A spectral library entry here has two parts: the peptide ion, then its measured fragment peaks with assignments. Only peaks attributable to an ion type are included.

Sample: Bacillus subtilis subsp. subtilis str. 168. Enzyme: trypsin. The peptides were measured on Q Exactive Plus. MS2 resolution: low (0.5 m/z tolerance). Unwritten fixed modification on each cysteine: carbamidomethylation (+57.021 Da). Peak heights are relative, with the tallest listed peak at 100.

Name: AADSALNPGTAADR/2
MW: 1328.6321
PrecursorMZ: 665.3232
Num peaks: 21
345.25 2 b4+
361.31 4 y3+
432.34 6 y4+
511.20 7 b6-H2O+
529.23 13 b6+
533.41 3 y5+
590.44 5 y6+
594.38 3 y12++
625.41 11 b7-H2O+
626.25 31 b7-NH3+
687.44 100 y7+
688.52 10 y7+ M+1
797.38 2 b9+
801.45 53 y8+
802.54 4 y8+ M+1
914.52 34 y9+
915.57 5 y9+ M+1
952.50 2 b11-NH3+
985.55 3 y10+
1040.50 2 b12+
1187.63 2 y12+
Posterior probability: 99%

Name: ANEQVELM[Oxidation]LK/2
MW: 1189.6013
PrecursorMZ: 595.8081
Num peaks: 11
407.23 48 y3+
425.14 25 b4-H2O+
520.38 38 y4+
525.26 31 b5-NH3+
542.30 38 b5+
649.32 100 y5+
748.47 77 y6+
766.39 46 b7-H2O+
876.42 44 y7+
1005.55 28 y8+
1016.57 17 a9+
Posterior probability: 99%